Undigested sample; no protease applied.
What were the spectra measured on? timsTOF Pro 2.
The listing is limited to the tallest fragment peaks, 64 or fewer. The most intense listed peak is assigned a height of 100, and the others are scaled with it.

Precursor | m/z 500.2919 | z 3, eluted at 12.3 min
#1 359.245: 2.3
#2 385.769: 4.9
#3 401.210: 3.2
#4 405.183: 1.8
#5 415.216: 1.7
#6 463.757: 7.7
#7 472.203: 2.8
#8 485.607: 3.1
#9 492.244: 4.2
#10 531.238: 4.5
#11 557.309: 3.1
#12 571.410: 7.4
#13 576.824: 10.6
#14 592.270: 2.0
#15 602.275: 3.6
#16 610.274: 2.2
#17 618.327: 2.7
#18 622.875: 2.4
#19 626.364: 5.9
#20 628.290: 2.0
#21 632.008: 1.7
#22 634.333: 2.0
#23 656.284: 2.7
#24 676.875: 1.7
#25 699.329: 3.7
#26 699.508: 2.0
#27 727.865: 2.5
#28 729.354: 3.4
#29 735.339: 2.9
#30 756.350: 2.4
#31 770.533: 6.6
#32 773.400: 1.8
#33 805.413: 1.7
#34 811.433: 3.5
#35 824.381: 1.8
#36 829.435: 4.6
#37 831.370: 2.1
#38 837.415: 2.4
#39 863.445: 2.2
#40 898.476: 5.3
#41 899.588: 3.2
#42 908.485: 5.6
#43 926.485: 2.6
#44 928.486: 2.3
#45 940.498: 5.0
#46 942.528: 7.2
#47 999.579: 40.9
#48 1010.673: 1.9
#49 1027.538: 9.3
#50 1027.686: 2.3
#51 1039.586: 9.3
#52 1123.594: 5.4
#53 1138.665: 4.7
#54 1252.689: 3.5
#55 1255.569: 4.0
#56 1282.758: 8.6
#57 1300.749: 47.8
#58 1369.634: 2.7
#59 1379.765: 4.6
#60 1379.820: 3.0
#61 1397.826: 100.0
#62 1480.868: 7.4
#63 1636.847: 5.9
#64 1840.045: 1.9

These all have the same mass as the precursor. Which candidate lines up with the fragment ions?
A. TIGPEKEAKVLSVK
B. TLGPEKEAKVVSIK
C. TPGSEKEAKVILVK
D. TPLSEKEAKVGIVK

C: TPGSEKEAKVILVK.

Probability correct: 99%
Ions assigned: y7²⁺ 385.769, b5 472.203, y5 571.410, b12-H2O²⁺ 618.327, int PGSEKE 628.290, b13²⁺ 676.875, y6 699.508, b7 729.354, y7 770.533, y8 899.588, b9 928.486, y9-NH3 1010.673, b10 1027.538, y9 1027.686, b11-NH3 1123.594, y12-H2O 1282.758, y12 1300.749, y13-H2O 1379.820, y13 1397.826